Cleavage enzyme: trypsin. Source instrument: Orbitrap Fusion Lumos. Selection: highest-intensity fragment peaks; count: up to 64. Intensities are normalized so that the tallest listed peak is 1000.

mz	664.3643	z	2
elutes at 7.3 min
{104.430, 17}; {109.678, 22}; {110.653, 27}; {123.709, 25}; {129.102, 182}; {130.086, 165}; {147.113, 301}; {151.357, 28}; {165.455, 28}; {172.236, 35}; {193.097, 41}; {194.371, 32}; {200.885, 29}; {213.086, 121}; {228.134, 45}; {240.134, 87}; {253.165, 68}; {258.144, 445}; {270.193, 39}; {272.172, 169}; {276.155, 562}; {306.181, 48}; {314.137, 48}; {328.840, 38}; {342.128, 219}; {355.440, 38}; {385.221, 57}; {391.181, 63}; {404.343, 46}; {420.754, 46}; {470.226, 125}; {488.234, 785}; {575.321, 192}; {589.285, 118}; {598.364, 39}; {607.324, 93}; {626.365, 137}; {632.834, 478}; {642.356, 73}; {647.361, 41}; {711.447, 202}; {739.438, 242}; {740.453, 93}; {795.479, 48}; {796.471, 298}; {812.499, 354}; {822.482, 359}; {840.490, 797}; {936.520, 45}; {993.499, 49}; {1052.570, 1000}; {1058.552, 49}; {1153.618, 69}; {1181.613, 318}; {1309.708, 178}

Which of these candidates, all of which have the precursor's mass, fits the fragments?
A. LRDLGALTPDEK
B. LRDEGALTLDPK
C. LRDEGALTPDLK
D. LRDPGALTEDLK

Option A.

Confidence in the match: 99%
Fragment matches: 129.102 -> y1-H2O, 130.086 -> y1-NH3, 147.113 -> y1, 213.086 -> int. PD, 253.165 -> b2-NH3, 258.144 -> y2-H2O, 270.193 -> b2, 276.155 -> y2, 342.128 -> int. PDE, 385.221 -> b3, 391.181 -> y3, 420.754 -> b8^2, 470.226 -> y4-H2O, 488.234 -> y4, 589.285 -> y5, 598.364 -> a6, 626.365 -> b6, 711.447 -> a7, 739.438 -> b7, 812.499 -> a8, 822.482 -> b8-H2O, 840.490 -> b8, 1052.570 -> b10, 1058.552 -> y10, 1153.618 -> a11, 1181.613 -> b11